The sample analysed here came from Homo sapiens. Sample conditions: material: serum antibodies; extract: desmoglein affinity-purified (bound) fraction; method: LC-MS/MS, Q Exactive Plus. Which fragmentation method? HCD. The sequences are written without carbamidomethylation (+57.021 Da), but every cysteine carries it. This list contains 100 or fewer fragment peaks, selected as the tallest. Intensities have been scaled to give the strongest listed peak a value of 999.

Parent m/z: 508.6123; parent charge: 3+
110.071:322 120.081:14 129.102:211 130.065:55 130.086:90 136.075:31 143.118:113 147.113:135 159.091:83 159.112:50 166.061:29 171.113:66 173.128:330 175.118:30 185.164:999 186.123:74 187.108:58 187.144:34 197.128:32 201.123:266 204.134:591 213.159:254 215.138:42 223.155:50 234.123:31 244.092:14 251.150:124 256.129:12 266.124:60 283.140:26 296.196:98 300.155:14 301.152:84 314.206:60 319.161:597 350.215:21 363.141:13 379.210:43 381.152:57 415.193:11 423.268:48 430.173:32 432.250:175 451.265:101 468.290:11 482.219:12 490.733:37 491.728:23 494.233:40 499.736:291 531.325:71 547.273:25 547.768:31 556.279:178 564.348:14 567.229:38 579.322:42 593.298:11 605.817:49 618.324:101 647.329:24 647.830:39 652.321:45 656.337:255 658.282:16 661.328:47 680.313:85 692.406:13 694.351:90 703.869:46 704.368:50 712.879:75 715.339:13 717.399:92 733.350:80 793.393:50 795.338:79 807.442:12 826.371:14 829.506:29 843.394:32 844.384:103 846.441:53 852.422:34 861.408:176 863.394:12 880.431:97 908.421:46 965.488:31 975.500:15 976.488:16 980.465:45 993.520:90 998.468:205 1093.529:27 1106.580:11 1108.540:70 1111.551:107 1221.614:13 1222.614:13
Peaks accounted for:
m/z 147.113: y1 +K
m/z 204.134: y2 +G
m/z 319.161: y3 +N[+0.9840]
m/z 618.324: y5 +WL
m/z 733.350: y6 +D
m/z 861.408: y7 +Q
m/z 998.468: y8 +H
m/z 499.736: y8²⁺
m/z 1111.551: y9 +L
m/z 556.279: y9²⁺
m/z 605.817: y10²⁺ +V
m/z 656.337: y11²⁺ +T
m/z 712.879: y12²⁺ +L
m/z 213.159: b2 +VL
m/z 314.206: b3 +T
m/z 129.102: y1-H2O
m/z 130.086: y1-NH3
m/z 186.123: y2-H2O
m/z 187.108: y2-NH3
m/z 301.152: y5-NH3²⁺
m/z 715.339: y6-H2O
m/z 843.394: y7-H2O
m/z 844.384: y7-NH3
m/z 980.465: y8-H2O
m/z 490.733: y8-H2O²⁺
m/z 547.273: y9-H2O²⁺
m/z 547.768: y9-NH3²⁺
m/z 647.329: y11-H2O²⁺
m/z 647.830: y11-NH3²⁺
m/z 703.869: y12-H2O²⁺
m/z 704.368: y12-NH3²⁺
m/z 296.196: b3-H2O
m/z 185.164: a2
m/z 173.128: int TV-CO
m/z 187.144: int LT-CO
m/z 197.128: int LT-H2O
m/z 201.123: int TV
m/z 215.138: int LT
m/z 223.155: int LH-CO
m/z 244.092: int QD
m/z 251.150: int LH
m/z 266.124: int HQ
m/z 350.215: int VLH
m/z 379.210: int LHQ
m/z 381.152: int HQD
m/z 430.173: int QDW
m/z 451.265: int TVLH
m/z 494.233: int LHQD
m/z 567.229: int HQDW
m/z 110.071: immonium H
m/z 159.091: immonium W
First choice: VLTVLHQDWLN[+0.9840]GK
How sure: firm, 99%
Elemental formula: C70H110N18O20 | Explained intensity: 78% | Bond coverage: 11 of 12 | Order taken from the database: W9-L10